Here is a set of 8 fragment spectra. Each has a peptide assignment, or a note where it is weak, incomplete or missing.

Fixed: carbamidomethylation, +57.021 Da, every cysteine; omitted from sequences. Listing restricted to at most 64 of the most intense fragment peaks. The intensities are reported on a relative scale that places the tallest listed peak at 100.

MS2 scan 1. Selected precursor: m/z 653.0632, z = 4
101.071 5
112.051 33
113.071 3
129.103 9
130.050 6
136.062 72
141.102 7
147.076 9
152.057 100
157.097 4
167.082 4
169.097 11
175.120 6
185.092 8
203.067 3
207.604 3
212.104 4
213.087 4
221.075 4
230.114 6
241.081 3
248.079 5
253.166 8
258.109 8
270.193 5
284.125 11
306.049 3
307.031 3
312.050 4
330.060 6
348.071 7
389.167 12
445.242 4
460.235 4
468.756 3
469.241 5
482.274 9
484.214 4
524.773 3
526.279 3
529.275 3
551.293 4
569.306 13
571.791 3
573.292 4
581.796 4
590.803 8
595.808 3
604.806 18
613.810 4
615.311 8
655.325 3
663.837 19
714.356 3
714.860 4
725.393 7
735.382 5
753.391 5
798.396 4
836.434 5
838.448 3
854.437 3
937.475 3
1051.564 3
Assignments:
* 101.071 = Imm-Q
* 130.050 = y1-NH3
* 147.076 = y1
* 175.120 = b3-H2O²⁺
* 253.166 = b2-NH3
* 258.109 = y2-H2O
* 270.193 = b2
* 469.241 = b9-H2O²⁺
* 482.274 = b4
* 529.275 = internal PSSTR
* 551.293 = b5-H2O
* 569.306 = b5
* 571.791 = y10-H3PO4²⁺
* 615.311 = y11-H3PO4²⁺
* 663.837 = y12-H3PO4²⁺
* 714.356 = y13-H3PO4²⁺
* 714.860 = y13-H3PO4²⁺ isotope
* 725.393 = a7
* 735.382 = b7-H2O
* 753.391 = b7
* 798.396 = y7-H3PO4
* 836.434 = b8-H2O
* 854.437 = b8
* 937.475 = b9-H2O
First choice: IRPDSPSTTQTPSSTRPVS(+79.97)EKEQ via the M+1 peak
Conf.: uncertain
Runners-up: IRPDSPSTTQTPSS(+79.97)TRPVSEKEQ via the M+1 peak [outside chance]; IRPDSPSTTQTPSST(+79.97)RPVSEKEQ via the M+1 peak [outside chance]; IRPDSPSTTQTPS(+79.97)STRPVSEKEQ via the M+1 peak [outside chance]
From protein: MFS phosphate transporter (NCU07375, Q7S2I7)

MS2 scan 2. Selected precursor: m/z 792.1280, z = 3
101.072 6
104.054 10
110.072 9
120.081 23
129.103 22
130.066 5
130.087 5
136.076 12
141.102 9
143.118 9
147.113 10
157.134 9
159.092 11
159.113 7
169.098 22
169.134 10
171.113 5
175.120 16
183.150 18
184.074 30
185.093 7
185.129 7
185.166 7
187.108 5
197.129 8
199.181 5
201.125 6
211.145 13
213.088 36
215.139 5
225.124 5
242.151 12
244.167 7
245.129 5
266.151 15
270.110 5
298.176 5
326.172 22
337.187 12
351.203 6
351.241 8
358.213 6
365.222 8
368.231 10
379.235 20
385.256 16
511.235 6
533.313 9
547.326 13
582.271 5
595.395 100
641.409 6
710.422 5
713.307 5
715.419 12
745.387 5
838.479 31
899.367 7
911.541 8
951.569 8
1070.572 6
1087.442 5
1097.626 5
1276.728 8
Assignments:
* 159.113 = a2
* 169.098 = b2-H2O
* 175.120 = y1
* 187.108 = b2
* 242.151 = internal IGA
* 266.151 = b3-H2O
* 326.172 = internal PDL
* 337.187 = b4-H2O
* 365.222 = internal VPAP
* 368.231 = y3-NH3
* 379.235 = internal PAPI
* 385.256 = y3
* 533.313 = internal PAPAPV
* 547.326 = b6-H2O
* 595.395 = y5
* 710.422 = y6
* 715.419 = b8-H2O
* 838.479 = y8
* 951.569 = y9
* 1097.626 = b12
* 1276.728 = y12
First choice: SVPAPIPAPAPVPDLIGADPIPLR via the M+1 peak
Conf.: probable
Molecular formula: C111H181N27O30
From protein: Stromal membrane-associated protein (NCU03890, Q7RZD7)
Order taken from the database: S1-V2, P3-V12, P13-L15, G17-A18, P20-I21, P22-L23

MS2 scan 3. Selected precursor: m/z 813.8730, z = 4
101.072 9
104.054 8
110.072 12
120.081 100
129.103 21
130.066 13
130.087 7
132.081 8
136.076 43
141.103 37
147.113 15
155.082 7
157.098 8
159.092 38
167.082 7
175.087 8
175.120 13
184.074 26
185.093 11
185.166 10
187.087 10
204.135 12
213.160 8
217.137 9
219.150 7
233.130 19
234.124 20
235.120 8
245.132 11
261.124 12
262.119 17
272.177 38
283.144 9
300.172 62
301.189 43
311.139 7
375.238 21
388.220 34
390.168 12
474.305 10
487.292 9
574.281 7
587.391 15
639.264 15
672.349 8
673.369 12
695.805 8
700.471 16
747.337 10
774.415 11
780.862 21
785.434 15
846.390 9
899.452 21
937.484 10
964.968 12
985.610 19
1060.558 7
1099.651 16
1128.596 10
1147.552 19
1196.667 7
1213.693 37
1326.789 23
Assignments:
* 104.054 = Imm-M
* 110.072 = Imm-H
* 120.081 = Imm-F
* 129.103 = y1-H2O
* 130.087 = y1-NH3
* 136.076 = Imm-Y
* 147.113 = y1
* 155.082 = internal PG
* 157.098 = internal SP-CO
* 159.092 = Imm-W
* 167.082 = internal SP-H2O
* 185.093 = internal SP
* 204.135 = y2
* 233.130 = internal PY-CO
* 234.124 = a2
* 261.124 = internal PY
* 262.119 = b2
* 301.189 = y3
* 388.220 = y4
* 390.168 = internal PYE
* 487.292 = y5
* 639.264 = b11²⁺
* 673.369 = y6
* 695.805 = b12²⁺
* 774.415 = y7
* 780.862 = b14²⁺
* 846.390 = b15²⁺
* 937.484 = y8
First choice: NFGEPVHEDHDLLGMFSPYEYTWVSPGK via the M+1 peak
Conf.: probable
Molecular formula: C150H207N35O45S
From protein: NADH:ubiquinone oxidoreductase 20.1kD subunit (nuo20.1, Q7S0L7)
Order taken from the database: N1-F2, G3-D11, L13-G14, F16-E20

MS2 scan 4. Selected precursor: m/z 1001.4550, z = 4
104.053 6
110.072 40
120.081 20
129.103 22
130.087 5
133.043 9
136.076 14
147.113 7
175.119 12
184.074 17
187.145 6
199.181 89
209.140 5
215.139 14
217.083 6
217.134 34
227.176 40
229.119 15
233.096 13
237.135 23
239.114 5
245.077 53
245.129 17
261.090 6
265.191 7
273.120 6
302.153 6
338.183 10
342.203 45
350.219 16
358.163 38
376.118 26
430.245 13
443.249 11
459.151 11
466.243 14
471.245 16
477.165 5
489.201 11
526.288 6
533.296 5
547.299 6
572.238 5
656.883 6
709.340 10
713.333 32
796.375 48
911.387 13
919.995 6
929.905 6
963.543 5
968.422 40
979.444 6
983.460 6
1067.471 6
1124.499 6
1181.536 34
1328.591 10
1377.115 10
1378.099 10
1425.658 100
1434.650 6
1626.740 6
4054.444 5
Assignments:
* 104.053 = Imm-M
* 110.072 = Imm-H
* 120.081 = Imm-F
* 133.043 = Imm-C(cam)
* 136.076 = Imm-Y
* 175.119 = y1
* 199.181 = a2
* 209.140 = internal VH-CO
* 217.083 = internal DE-CO
* 217.134 = internal PF-CO
* 227.176 = b2
* 229.119 = internal LD
* 233.096 = internal MT
* 237.135 = internal VH
* 239.114 = internal HT
* 245.077 = internal DE
* 245.129 = internal PF
* 261.090 = internal EM
* 273.120 = internal SGGA
* 338.183 = y2
* 342.203 = b3
* 358.163 = internal LDE
* 376.118 = internal DEM
* 443.249 = a4
* 466.243 = y4
* 471.245 = b4
* 477.165 = internal DEMT
* 489.201 = internal LDEM
* 709.340 = y6
* 713.333 = y14²⁺
* 796.375 = y7
* 911.387 = y8
* 968.422 = y9
* 1124.499 = y11
* 1181.536 = y12
* 1328.591 = y13
* 1377.115 = y26²⁺
* 1425.658 = y14
First choice: ILDEMTSGGACINDSYFHGAVHTVPFGGVGDSGWGAYR via the M+2 peak
Conf.: favoured
Runners-up: ILDEMTSGGACIN(+0.98)DSYFHGAVHTVPFGGVGDSGWGAYR via the M+1 peak [outside chance]
From protein: Beta-apo-4'-carotenal oxygenase (ylo-1, Q1K615)

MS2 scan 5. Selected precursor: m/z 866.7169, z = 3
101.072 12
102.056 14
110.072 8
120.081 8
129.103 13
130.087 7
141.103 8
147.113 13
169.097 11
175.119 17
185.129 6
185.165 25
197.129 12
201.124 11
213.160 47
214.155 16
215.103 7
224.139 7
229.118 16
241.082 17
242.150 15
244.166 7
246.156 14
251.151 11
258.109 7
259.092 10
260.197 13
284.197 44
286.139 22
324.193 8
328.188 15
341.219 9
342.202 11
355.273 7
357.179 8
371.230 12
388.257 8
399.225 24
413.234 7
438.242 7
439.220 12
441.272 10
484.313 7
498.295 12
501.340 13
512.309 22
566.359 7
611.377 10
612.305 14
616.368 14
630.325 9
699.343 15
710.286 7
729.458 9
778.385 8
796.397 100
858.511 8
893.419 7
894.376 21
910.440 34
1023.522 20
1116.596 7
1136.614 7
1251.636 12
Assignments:
* 101.072 = a1
* 102.056 = Imm-E
* 129.103 = y1-H2O
* 130.087 = y1-NH3
* 147.113 = y1
* 214.155 = a2
* 224.139 = b2-H2O
* 242.150 = b2
* 260.197 = y2
* 324.193 = b3-NH3
* 328.188 = internal LVD
* 341.219 = b3
* 342.202 = internal LDL
* 357.179 = internal DLQ
* 371.230 = y3-NH3
* 388.257 = y3
* 439.220 = b4-NH3
* 441.272 = internal LVDL
* 484.313 = y4-NH3
* 501.340 = y4
* 616.368 = y5
* 729.458 = y6
First choice: QLVDLDEDS(+79.97)EQEEEELDLQLK via the M+1 peak
Conf.: probable
Molecular formula: C105H170N25O49P
From protein: ATP-dependent RNA helicase (NCU09756, Q7S0W1)
Order taken from the database: Q1-L2, D4-E15

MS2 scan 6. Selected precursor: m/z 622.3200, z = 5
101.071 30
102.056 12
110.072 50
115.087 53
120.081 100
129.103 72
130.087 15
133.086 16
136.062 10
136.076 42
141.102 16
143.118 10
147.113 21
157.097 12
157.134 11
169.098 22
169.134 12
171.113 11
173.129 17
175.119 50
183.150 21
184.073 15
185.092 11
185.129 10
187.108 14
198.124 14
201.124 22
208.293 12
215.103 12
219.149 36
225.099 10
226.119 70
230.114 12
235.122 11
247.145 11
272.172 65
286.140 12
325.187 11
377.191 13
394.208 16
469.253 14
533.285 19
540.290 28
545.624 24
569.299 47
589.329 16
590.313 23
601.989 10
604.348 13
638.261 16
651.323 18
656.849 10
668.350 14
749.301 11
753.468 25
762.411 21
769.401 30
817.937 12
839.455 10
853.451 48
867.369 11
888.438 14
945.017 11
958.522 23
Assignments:
* 101.071 = Imm-Q
* 110.072 = Imm-H
* 141.102 = a2
* 169.098 = b2
* 175.119 = y1
* 272.172 = y2
* 325.187 = internal PQV
* 394.208 = internal PPQA
* 469.253 = y4-H3PO4
* 533.285 = b5
* 540.290 = y5-H3PO4
* 545.624 = b15³⁺
* 569.299 = b16³⁺
* 604.348 = internal PPQAPL
* 638.261 = y5
* 656.849 = b12²⁺
* 668.350 = y6-H3PO4
* 749.301 = y6-NH3
* 769.401 = y7-H3PO4
* 817.937 = b15²⁺
* 853.451 = b16²⁺
* 867.369 = y7
* 958.522 = b18²⁺
First choice: APQVHPTPHLPHPPQAPLPQVTQAQS(+79.97)PR via the M+1 peak
Conf.: probable
Molecular formula: C136H213N42O40P
From protein: Bromo domain-containing protein (NCU09482, Q7SC01)
Order taken from the database: A1-P2, Q3-H5, P6-H12, P13-Q15, P17-L18, P19-V21, T22-Q23, A24-S26

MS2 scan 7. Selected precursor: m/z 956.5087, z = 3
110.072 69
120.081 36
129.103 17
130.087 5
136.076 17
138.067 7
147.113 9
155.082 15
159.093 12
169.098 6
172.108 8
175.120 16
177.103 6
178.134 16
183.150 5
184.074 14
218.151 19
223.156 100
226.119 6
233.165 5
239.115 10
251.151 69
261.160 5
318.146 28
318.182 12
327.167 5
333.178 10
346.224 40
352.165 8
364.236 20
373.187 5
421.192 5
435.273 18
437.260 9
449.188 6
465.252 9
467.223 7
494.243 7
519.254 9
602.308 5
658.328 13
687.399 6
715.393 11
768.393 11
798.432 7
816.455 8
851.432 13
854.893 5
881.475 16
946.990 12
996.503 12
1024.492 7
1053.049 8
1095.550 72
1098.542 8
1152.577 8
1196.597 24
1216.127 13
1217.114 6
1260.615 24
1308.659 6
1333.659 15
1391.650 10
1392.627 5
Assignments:
* 110.072 = Imm-H
* 129.103 = y1-H2O
* 130.087 = y1-NH3
* 147.113 = y1
* 159.093 = Imm-W
* 169.098 = internal AP
* 218.151 = y2
* 223.156 = a2
* 226.119 = internal PAG
* 251.151 = b2
* 327.167 = internal PAGT
* 333.178 = y3
* 346.224 = b3-H2O
* 364.236 = b3
* 435.273 = b4
* 519.254 = y4
* 1053.049 = y18²⁺
* 1216.127 = y22²⁺
First choice: HIIAPAGTPIEERPPIPSLDELWDAK via the M+2 peak
Conf.: probable
Molecular formula: C131H205N33O39
From protein: Small ribosomal subunit protein uS17m (mrps17, Q7S4E0)
Order taken from the database: H1-I2, P5-T8, P9-L22

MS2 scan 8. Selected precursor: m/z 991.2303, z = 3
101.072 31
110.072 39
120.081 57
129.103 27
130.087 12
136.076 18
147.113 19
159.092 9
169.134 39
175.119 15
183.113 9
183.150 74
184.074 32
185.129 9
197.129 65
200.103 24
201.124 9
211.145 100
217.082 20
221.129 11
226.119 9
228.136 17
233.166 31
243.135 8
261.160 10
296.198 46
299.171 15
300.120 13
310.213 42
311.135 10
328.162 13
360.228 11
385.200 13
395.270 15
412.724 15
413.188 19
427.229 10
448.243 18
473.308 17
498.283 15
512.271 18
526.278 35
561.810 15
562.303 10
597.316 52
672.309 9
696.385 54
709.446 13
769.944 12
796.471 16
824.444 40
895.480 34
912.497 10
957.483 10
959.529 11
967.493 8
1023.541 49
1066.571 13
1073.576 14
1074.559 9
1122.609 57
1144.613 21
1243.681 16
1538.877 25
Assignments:
* 101.072 = a2
* 110.072 = Imm-H
* 120.081 = Imm-F
* 129.103 = y1-H2O
* 130.087 = y1-NH3
* 136.076 = Imm-Y
* 147.113 = y1
* 169.134 = internal VP-CO
* 183.150 = internal PI-CO
* 185.129 = internal LA
* 197.129 = internal VP
* 200.103 = internal QA
* 211.145 = internal PI
* 228.136 = internal VQ
* 296.198 = internal VPV
* 299.171 = internal AVQ
* 310.213 = internal VPI
* 328.162 = internal QAQ
* 360.228 = y3
* 412.724 = b8²⁺
* 427.229 = internal VQAQ
* 448.243 = b9²⁺
* 473.308 = y4
* 498.283 = a5
* 512.271 = b10²⁺
* 526.278 = b5
* 561.810 = b11²⁺
* 597.316 = b6
* 696.385 = b7
* 709.446 = y6
* 769.944 = y14²⁺
* 796.471 = y7
* 824.444 = b8
* 895.480 = b9
* 959.529 = y8
* 1023.541 = b10
* 1073.576 = y9
* 1122.609 = b11
* 1144.613 = y10
* 1243.681 = y11
* 1538.877 = y14
First choice: GAFHLAVQAQVPIVPVVVANYSHVLNVK via the M+2 peak
Conf.: secure
Molecular formula: C139H221N37O35
From protein: 1-acyl-sn-glycerol-3-phosphate acyltransferase (NCU00168, Q7RXP0)
Order taken from the database: G1-L5, P12-V14, P15-V17, H23-V24, N26-V27

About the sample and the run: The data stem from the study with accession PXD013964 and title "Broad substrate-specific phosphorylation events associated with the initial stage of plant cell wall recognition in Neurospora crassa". The biological source of the sample is Neurospora crassa. enzyme=trypsin. The experiment used Q Exactive as its mass spectrometer.